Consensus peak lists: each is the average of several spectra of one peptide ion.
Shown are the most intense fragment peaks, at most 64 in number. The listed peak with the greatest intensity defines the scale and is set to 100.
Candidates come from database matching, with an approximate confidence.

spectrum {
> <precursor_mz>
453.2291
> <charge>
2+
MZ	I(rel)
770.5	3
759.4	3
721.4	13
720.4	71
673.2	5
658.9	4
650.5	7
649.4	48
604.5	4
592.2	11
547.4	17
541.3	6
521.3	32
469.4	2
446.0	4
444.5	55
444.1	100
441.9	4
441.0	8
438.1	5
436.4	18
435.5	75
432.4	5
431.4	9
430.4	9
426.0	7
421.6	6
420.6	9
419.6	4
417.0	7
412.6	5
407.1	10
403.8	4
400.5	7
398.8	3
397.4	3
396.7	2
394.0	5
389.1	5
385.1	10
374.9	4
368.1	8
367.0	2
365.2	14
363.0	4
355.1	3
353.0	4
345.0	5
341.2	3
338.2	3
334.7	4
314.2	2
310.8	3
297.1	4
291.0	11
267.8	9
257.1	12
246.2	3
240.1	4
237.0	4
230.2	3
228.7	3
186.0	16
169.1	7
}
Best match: GQAGAGVAM(+15.99)K [confident, 99%]
PTMs: oxidation on M9
Calculated monoisotopic mass: 904.4437 Da
Share of listed intensity explained: 50%
Backbone bonds with an ion: 6 of 9
Protein: Eukaryotic translation initiation factor 5B (SPAC56F8.03, Q10251)
Order not shown by the fragments: G1-Q2, G6-V7, A8-M9
Interpreted peaks: 444.1: prec-H2O++, 720.4: y8, 649.4: y7, 521.3: y5, 186.0: b2, 365.2: y3, 721.4: y8 isotope, 257.1: b3, 592.2: y6, 385.1: b5, 368.1: b5-NH3, 169.1: b2-NH3, 650.5: y7 isotope, 541.3: b7, 240.1: b3-NH3, 297.1: b4-NH3, 759.4: b9, 314.2: b4

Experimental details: The sample originates from Schizosaccharomyces pombe. Fragmentation technique: CID. The fragment scans are low resolution (about ±0.5 m/z).